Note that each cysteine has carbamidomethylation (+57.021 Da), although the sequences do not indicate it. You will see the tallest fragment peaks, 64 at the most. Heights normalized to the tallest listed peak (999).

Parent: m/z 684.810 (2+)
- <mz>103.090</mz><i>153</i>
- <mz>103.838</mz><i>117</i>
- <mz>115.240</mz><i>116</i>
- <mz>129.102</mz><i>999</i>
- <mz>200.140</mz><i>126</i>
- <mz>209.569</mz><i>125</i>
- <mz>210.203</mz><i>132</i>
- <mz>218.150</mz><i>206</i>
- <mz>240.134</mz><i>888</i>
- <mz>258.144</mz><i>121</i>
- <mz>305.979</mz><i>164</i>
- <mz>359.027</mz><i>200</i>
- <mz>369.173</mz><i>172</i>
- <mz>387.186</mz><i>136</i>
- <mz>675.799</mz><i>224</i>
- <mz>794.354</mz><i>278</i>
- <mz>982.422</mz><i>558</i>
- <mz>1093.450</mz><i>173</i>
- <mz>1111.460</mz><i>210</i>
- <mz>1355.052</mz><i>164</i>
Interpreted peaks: 129.102 [y(1)-H2O], 240.134 [b(2)-H2O], 982.422 [y(10)], 794.354 [y(8)], 675.799 [parent-H2O++], 1111.460 [y(11)], 218.150 [y(2)], 1093.450 [y(11)-H2O], 369.173 [y(7)++], 387.186 [b(3)], 200.140 [y(2)-H2O], 258.144 [b(2)]
Candidate sequences:
1) EKESTGTDTSDAK - 0.90
Modified residues: none
Chemical formula: C53H89N15O27
Bond coverage: 5 of 12
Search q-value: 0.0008
Source protein: G protein-regulated inducer of neurite outgrowth 3 (GPRIN3, Q6ZVF9)
Measured neutral mass: 1367.605 Da

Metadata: The sample material stems from Homo sapiens. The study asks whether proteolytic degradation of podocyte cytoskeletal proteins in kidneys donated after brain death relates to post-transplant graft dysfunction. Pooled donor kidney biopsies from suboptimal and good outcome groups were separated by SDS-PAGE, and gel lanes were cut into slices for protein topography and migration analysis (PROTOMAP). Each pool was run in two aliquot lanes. The sample: run type: fraction series; material: kidney cortex biopsy, pooled; fraction: gel slice 08. Digest: trypsin. Which instrument? Q Exactive HF.